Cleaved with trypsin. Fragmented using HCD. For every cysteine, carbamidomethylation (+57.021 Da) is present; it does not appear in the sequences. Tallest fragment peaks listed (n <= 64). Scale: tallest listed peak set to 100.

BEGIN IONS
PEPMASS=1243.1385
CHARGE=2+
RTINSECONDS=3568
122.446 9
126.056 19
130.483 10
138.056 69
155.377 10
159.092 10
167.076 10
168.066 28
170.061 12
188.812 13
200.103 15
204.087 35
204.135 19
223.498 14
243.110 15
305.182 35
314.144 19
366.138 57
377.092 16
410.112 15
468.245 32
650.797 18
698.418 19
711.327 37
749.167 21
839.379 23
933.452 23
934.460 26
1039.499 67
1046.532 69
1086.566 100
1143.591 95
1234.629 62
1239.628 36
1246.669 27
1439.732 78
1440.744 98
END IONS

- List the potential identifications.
  AQNPLGSQHISLSLSLQNEYTGK, 0.99

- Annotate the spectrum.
  b2 200.103, y2 204.135, internal QN 243.110, y3 305.182, b3 314.144, y4 468.245, y6 711.327, y7 839.379, b9 933.452, y8-H2O 934.460, y9 1039.499, b10 1046.532, y20(2+) 1086.566, y21(2+) 1143.591, p-NH3(2+) 1234.629, y11 1239.628, b12 1246.669, y13 1439.732, y13 13C 1440.744